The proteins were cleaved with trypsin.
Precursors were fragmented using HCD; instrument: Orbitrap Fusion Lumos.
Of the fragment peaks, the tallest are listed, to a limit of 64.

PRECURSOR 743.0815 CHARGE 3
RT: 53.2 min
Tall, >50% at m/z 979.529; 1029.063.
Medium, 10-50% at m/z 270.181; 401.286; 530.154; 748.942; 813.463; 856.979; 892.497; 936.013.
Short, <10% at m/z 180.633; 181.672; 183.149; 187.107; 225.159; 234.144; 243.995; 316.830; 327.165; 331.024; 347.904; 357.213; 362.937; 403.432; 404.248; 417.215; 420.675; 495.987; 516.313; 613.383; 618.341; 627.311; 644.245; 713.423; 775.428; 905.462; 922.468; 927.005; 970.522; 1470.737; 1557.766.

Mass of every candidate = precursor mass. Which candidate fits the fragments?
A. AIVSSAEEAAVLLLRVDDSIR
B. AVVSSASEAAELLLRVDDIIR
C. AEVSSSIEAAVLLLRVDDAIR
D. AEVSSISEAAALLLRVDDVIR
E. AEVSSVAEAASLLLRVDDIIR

B, sequence AVVSSASEAAELLLRVDDIIR. Matched b and y ion counts: 2 for A, 14 for B, 1 for C, 1 for D and 4 for E.

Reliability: secure, 99%
What each peak is: 187.107 -> internal VS; 270.181 -> b3; 357.213 -> b4; 401.286 -> y3; 516.313 -> y4; 613.383 -> y10^2+; 713.423 -> y12^2+; 748.942 -> y13^2+; 813.463 -> y14^2+; 856.979 -> y15^2+; 892.497 -> y16^2+; 905.462 -> b18-17^2+; 927.005 -> y17-18^2+; 936.013 -> y17^2+; 970.522 -> b19^2+; 979.529 -> y18^2+; 1029.063 -> y19^2+